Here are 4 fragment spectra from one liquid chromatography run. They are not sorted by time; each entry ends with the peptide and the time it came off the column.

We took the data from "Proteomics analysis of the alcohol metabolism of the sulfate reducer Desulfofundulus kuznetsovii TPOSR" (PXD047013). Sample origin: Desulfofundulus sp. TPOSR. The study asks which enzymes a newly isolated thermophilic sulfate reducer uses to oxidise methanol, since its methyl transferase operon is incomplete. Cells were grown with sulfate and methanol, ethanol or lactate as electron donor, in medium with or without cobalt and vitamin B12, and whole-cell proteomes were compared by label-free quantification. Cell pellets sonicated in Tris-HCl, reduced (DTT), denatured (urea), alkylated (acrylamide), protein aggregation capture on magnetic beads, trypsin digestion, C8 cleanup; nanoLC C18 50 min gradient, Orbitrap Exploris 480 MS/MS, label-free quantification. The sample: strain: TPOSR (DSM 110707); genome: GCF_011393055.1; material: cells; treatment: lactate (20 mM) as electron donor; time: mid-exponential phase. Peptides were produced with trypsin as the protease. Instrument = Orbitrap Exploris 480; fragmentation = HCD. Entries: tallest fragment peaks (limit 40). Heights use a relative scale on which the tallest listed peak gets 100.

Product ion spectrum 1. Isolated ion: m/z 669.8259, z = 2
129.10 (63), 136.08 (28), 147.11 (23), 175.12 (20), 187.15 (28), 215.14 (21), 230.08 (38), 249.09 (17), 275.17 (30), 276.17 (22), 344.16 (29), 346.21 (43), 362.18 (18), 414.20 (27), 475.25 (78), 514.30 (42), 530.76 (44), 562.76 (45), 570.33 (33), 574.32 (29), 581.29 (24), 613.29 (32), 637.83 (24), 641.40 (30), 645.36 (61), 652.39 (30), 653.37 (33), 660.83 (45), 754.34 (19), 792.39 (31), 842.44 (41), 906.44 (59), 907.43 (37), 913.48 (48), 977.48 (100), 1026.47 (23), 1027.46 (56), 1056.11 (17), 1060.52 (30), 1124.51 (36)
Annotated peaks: y1-H2O 129.10; y1 147.11; a2 187.15; b2 215.14; internal TM[+15.9949] 249.09; y3 275.17; b3-H2O 344.16; y4 346.21; b3 362.18; y5 475.25; y11-CH4SO 2+ 530.76; y11 2+ 562.76; y6 574.32; y12-CH4SO 2+ 581.29; y12 2+ 613.29; precursor-CH4SO 2+ 637.83; y7 645.36; precursor-H2O 2+ 660.83; y10 977.48; y11-CH4SO 1060.52; y11 1124.51
Peptide call: LTM[+15.9949]SNMAVEAGAK
Reliability: almost certain
RT (min): 11.3

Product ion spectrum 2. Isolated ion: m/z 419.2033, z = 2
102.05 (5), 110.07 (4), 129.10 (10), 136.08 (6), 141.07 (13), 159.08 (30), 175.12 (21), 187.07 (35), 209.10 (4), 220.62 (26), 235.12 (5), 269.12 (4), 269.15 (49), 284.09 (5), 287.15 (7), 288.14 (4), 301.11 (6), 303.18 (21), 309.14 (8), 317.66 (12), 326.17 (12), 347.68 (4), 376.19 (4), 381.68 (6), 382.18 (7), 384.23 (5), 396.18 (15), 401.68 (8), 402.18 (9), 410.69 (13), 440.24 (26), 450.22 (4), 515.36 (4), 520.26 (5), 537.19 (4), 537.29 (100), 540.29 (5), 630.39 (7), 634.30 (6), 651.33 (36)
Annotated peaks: imm E 102.05; imm H 110.07; a2 159.08; y1 175.12; b2 187.07; internal PH 235.12; y4 2+ 269.15; b3-NH3 284.09; b3 301.11; y2 303.18; y5-NH3 2+ 317.66; y5 2+ 326.17; y6-H2O 2+ 381.68; y6-NH3 2+ 382.18; precursor-NH3 2+ 410.69; y3 440.24; y4-NH3 520.26; y4 537.29; y5-NH3 634.30; y5 651.33
Peptide call: GENPHQR
Reliability: almost certain
RT (min): 6.7

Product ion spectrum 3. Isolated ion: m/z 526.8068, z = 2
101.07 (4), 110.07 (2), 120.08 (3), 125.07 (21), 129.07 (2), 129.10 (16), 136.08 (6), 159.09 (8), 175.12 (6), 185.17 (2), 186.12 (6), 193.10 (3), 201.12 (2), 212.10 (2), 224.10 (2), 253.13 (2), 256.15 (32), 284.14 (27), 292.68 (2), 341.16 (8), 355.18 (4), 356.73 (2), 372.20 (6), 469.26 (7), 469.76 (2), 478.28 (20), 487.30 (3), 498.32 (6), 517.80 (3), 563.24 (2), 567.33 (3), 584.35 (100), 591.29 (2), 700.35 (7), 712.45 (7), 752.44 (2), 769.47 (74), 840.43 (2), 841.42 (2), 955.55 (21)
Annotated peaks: internal GA-CO 101.07; internal GA 129.07; imm W 159.09; y1 175.12; internal GK 186.12; a2 256.15; b2 284.14; y6 2+ 292.68; b3 341.16; y7 2+ 356.73; internal WGK 372.20; b4 469.26; y9-NH3 2+ 469.76; y9 2+ 478.28; y5 487.30; precursor-H2O 2+ 517.80; y6-NH3 567.33; y6 584.35; y7 712.45; y8-NH3 752.44; y8 769.47; y9 955.55
Peptide call: PWGKPALGAR
Reliability: almost certain
RT (min): 21.8

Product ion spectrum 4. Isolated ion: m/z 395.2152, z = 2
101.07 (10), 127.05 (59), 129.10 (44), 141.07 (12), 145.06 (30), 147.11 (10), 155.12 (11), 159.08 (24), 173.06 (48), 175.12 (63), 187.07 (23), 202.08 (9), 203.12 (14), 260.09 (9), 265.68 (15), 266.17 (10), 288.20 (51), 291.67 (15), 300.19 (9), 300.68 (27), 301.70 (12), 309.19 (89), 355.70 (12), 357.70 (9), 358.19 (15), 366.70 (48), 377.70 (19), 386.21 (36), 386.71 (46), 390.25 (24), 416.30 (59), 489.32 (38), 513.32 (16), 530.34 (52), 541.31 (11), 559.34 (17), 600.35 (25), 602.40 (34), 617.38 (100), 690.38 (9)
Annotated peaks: a2 145.06; b2 173.06; y1 175.12; internal SN 202.08; b3 260.09; y4 2+ 265.68; y2 288.20; y5-NH3 2+ 300.68; y5 2+ 309.19; y6-H2O 2+ 357.70; y6-NH3 2+ 358.19; y6 2+ 366.70; precursor-H2O 2+ 386.21; precursor-NH3 2+ 386.71; y3 416.30; y4-NH3 513.32; y4 530.34; y5-NH3 600.35; y5 617.38
Peptide call: GDSNKIR
Reliability: almost certain
RT (min): 7.3